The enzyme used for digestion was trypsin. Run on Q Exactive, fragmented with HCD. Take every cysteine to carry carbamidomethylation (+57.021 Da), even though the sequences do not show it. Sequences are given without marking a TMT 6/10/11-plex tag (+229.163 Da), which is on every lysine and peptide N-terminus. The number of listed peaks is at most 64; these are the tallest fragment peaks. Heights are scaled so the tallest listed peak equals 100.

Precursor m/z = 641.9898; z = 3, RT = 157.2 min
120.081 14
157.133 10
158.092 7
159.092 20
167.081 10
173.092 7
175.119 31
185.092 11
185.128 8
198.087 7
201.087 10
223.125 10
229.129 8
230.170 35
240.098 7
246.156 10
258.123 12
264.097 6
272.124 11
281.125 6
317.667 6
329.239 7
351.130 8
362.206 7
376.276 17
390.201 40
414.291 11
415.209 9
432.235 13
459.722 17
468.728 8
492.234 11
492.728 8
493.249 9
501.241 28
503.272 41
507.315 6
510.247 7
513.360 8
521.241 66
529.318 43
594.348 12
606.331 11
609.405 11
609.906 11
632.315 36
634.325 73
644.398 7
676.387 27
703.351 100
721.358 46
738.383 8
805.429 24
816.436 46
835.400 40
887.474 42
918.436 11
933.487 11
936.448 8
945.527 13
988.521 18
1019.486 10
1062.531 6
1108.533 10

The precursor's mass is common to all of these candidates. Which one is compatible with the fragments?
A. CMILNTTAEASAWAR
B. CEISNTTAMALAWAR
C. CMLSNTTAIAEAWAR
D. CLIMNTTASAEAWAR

Answer: C
The b and y ion matches total 7 for A, 5 for B, 16 for C and 7 for D.

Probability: 99%
Peak labels: y1+ (175.12) | y2+ (246.16) | y3+ (432.24) | y4+ (503.27) | y5+ (632.32) | y6+ (703.35) | y7+ (816.44) | y8+ (887.47) | y9+ (988.52) | b1+ (390.20) | b2+ (521.24) | b3+ (634.33) | b4+ (721.36) | b5+ (835.40) | b6+ (936.45) | b8+ (1108.53) | y1-NH3+ (158.09) | y2-NH3+ (229.13) | y3-NH3+ (415.21) | b6-H2O+ (918.44) | b7-H2O+ (1019.49) | a1+ (362.21) | a2+ (493.25) | a3+ (606.33) | AI-CO internal (157.13) | TA internal (173.09) | AI internal (185.13) | AE internal (201.09) | AW internal (258.12) | AEA internal (272.12) | immonium W (159.09) | intact tag (230.17)